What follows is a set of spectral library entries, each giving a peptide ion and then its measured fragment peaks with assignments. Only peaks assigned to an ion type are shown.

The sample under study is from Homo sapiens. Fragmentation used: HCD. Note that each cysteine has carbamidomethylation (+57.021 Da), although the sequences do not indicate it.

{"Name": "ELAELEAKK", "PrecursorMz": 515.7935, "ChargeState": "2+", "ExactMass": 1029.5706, "peakList": [[129.102,29,"y1-H2O"],[130.086,8,"y1-NH3"],[147.113,19,"y1"],[200.139,14,"internal AK"],[201.087,30,"internal AE"],[215.139,74,"a2"],[225.124,21,"b2-H2O"],[243.135,32,"b2"],[275.208,8,"y2"],[296.160,16,"b3-H2O"],[314.171,16,"b3"],[346.246,17,"y3"],[350.206,12,"y6-H2O²⁺"],[394.730,22,"y7²⁺"],[425.204,17,"b4-H2O"],[451.273,12,"y8²⁺"],[475.288,28,"y4"],[506.788,91,"prec-H2O²⁺"],[588.372,59,"y5"],[699.400,14,"y6-H2O"],[717.414,40,"y6"],[788.452,100,"y7"]]}
Estimated probability: 0.99